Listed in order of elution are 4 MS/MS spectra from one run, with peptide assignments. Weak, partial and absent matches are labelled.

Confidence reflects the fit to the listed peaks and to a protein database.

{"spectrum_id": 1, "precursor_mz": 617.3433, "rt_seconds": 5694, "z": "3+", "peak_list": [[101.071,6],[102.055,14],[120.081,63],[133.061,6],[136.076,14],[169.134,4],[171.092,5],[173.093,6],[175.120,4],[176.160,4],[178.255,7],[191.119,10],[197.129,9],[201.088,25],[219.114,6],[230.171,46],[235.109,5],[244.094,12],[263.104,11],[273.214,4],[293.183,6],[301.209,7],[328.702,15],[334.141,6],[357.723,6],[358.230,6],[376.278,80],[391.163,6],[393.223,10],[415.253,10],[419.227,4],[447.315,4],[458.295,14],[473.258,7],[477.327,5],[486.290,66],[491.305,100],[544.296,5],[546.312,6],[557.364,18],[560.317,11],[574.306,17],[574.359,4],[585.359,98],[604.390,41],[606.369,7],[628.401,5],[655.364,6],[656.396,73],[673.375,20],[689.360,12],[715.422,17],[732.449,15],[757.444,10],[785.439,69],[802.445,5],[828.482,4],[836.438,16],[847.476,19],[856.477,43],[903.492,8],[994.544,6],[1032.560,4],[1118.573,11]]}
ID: [TMT6plex]-AGGAVAQ[Deamidated]AFDQIDK[TMT6plex]
Assignment confidence: very high, 99%
Share of listed intensity explained: 79%; Protein's organism: Desulfitobacterium hafniense; Neutral mass: 1849.008 Da
Marked peaks:
ion	m/z
y1	376.278
y2	491.305
y3	604.390
y4	732.449
y5	847.476
y6	994.544
b1	301.209
b2	358.230
b3	415.253
b4	486.290
b5	585.359
b6	656.396
b7	785.439
b8	856.477
b10	1118.573
y4-NH3	715.422
y4-H2O++	357.723
a1	273.214
a4	458.295
a5	557.364
a6	628.401
a7	757.444
a8	828.482
internal AQ[Deamidated]-CO	173.093
internal AF-CO	191.119
internal AQ[Deamidated]	201.088
internal AF	219.114
internal FD-CO	235.109
internal DQ	244.094
internal FD	263.104
internal AFD	334.141
internal FDQ	391.163
imm. Q	101.071
imm. F	120.081
intact tag	230.171

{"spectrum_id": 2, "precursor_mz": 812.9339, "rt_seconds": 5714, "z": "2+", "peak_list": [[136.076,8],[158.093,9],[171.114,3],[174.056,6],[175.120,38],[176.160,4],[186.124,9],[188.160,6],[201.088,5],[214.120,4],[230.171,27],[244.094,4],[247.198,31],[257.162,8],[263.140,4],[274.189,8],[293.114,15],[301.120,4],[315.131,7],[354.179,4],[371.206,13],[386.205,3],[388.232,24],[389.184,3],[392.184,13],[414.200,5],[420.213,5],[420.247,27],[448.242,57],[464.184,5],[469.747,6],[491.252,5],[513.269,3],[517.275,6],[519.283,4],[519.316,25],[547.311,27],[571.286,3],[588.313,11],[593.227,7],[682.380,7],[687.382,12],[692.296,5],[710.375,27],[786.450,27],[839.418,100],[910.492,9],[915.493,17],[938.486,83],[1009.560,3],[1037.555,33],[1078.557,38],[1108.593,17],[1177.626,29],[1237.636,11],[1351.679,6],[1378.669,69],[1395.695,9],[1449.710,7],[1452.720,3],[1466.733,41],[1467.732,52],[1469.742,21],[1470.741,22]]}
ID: [TMT6plex]-W[Dioxidation]VYEVVAENVR
Assignment confidence: high, 90%
Share of listed intensity explained: 71%; Protein's organism: Desulfitobacterium hafniense; Neutral mass: 1623.853 Da
Marked peaks:
ion	m/z
y1	175.120
y2	274.189
y3	388.232
y4	517.275
y5	588.313
y6	687.382
y7	786.450
y8	915.493
y9	1078.557
y10	1177.626
b1	448.242
b2	547.311
b3	710.375
b4	839.418
b5	938.486
b6	1037.555
b7	1108.593
b8	1237.636
b9	1351.679
y1-NH3	158.093
y2-NH3	257.162
y3-NH3	371.206
y5-NH3	571.286
a1	420.247
a2	519.316
a3	682.380
a5	910.492
a6	1009.560
internal VA	171.114
internal NV-CO	186.124
internal AE	201.088
internal NV	214.120
internal EN	244.094
internal VY	263.140
internal YE	293.114
internal AEN	315.131
internal VYE	392.184
internal VAEN	414.200
internal VYEV	491.252
imm. Y	136.076
intact tag	230.171

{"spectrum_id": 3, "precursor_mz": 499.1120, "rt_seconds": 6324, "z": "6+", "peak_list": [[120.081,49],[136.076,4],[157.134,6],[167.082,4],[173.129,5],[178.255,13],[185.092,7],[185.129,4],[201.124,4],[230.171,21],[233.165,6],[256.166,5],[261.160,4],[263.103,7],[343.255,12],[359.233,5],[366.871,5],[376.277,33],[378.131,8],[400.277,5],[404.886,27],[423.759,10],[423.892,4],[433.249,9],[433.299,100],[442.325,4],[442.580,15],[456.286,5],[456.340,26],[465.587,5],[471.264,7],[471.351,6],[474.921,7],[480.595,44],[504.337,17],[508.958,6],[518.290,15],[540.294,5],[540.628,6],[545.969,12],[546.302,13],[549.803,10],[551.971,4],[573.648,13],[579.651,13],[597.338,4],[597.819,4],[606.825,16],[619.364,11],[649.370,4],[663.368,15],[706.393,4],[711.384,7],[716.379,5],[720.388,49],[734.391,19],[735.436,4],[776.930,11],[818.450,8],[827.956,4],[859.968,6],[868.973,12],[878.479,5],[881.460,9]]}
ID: [TMT6plex]-QK[TMT6plex]DH[Oxidation]DNLNITTVAALFDDAGK[TMT6plex]
Assignment confidence: low, 60%
Next best: other - low, 40%
Neutral mass: 2988.628 Da
Marked peaks:
ion	m/z
y1	376.277
y2	433.299
y3	504.337
y4	619.364
y5	734.391
y6	881.460
b5++	549.803
b5+++	366.871
b6++	606.825
b6+++	404.886
b7++	663.368
b7+++	442.580
b8++	720.388
b8+++	480.595
b9++	776.930
b9+++	518.290
b10+++	551.971
y5-H2O	716.379
b6-H2O++	597.819
b8-H2O++	711.384
b10-H2O++	818.450
b11-H2O++	868.973
internal AL-CO	157.134
internal TV-CO	173.129
internal AL	185.129
internal TV	201.124
internal LF-CO	233.165
internal AAL	256.166
internal LF	261.160
internal FD	263.103
internal FDD	378.131
imm. F	120.081
intact tag	230.171

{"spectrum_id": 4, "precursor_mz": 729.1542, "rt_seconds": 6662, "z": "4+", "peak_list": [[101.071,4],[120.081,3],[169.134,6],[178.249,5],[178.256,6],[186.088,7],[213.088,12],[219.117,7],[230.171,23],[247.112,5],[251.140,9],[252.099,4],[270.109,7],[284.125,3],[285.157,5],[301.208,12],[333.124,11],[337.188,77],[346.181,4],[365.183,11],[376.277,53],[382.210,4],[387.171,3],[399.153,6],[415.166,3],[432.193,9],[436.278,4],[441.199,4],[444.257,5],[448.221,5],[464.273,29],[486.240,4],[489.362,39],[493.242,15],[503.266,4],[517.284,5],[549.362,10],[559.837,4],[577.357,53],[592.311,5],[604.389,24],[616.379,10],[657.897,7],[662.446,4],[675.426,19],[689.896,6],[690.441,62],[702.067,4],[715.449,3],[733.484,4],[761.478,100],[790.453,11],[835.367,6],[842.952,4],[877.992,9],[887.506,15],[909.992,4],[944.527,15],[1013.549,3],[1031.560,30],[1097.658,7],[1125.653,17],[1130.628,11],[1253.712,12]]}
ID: [TMT6plex]-AYILAPN[Ammonia-loss]GLQVGQM[Oxidation]VVSGPDADIK[TMT6plex]
Assignment confidence: moderate, 70%
Next best: other - very low, 30%
Neutral mass: 2912.588 Da
Marked peaks:
ion	m/z
y1	376.277
y2	489.362
y3	604.389
y4	675.426
y5	790.453
y6	887.506
y6++	444.257
y7	944.527
y8	1031.560
y9	1130.628
b1	301.208
b2	464.273
b3	577.357
b4	690.441
b5	761.478
b9	1125.653
b10	1253.712
y8-H2O	1013.549
a2	436.278
a3	549.362
a4	662.446
a5	733.484
a9	1097.658
internal GQ	186.088
internal PD	213.088
internal M[Oxidation]V-CO	219.117
internal M[Oxidation]V	247.112
internal PN[Ammonia-loss]G	252.099
internal GPD	270.109
internal PDA	284.125
internal QVG	285.157
internal GQM[Oxidation]	333.124
internal M[Oxidation]VV	346.181
internal PN[Ammonia-loss]GL	365.183
internal PDAD	399.153
internal VGQM[Oxidation]	432.193
internal PN[Ammonia-loss]GLQ	493.242
internal PN[Ammonia-loss]GLQV	592.311
imm. Q	101.071
intact tag	230.171

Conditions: The sample was obtained from Desulfitobacterium hafniense DCB-2. Desulfitobacterium hafniense strain DCB-2 was grown in six conditions (pyruvate fermentation and five respiratory combinations of electron donors: pyruvate, lactate, H2; and acceptors: fumarate, the organohalide 3-chloro-4-hydroxyphenylacetate) to identify proteins linked to each energy metabolism. Triplicate cultures (18 samples) were split over two TMT10plex sets with a pooled bridge channel, each set fractionated into 12 OFF-Gel fractions. The sample: strain: DCB-2; material: cells; extract: OFF-Gel peptide fraction; fraction: 02. Peptides were produced with trypsin as the protease. MS/MS on Orbitrap Fusion Lumos, fragmentation by HCD.